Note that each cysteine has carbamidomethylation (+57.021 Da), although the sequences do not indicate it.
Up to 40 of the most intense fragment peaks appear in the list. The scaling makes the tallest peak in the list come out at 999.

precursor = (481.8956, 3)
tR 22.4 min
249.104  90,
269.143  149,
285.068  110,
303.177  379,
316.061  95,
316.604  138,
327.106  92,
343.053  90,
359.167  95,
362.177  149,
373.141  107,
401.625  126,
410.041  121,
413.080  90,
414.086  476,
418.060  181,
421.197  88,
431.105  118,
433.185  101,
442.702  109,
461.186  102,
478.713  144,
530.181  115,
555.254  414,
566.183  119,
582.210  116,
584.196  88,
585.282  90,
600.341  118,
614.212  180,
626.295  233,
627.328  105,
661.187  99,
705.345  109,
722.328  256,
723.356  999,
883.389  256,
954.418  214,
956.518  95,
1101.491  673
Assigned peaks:
  303.177 y2
  555.254 y4
  626.295 y5
  723.356 y6
  362.177 y6^2
  883.389 y7
  954.418 y8
  1101.491 y9
  705.345 y6-18
  433.185 y7-18^2
Best hit: TGAIFACPAHDQR 99%
Mods: only the fixed ones | Calculated monoisotopic mass: 1442.6725 Da | Error: -5.2 ppm | Matched intensity: 47%

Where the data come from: The sample under study is from Caulobacter vibrioides NA1000. Recorded for this sample: strain: NA1000; medium: PYE. Proteolysis was carried out with trypsin. Source instrument: timsTOF Pro.